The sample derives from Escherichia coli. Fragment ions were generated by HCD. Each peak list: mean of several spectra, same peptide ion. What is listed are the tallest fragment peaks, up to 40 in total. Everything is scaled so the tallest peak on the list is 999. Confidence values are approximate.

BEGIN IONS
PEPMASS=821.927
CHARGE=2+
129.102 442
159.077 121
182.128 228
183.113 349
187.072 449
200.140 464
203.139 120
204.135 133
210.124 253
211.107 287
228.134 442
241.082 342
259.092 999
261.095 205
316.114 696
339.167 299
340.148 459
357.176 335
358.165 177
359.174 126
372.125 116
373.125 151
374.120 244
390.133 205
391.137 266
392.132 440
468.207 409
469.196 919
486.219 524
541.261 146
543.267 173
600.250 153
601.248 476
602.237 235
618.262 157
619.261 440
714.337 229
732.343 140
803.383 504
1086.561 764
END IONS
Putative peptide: GEEIKPGLEMQNLGK
Posterior probability: 90%
PTMs: none; Molecular formula: C70H119N19O24S; Cleavages seen: 4 of 14; Order not fixed by the main ion series: G1-E2, I4-K5, P6-L13, G14-K15
Assigned peaks:
129.102  y1-H2O
159.077  a2
187.072  b2
204.135  y2
316.114  b3
1086.561  y10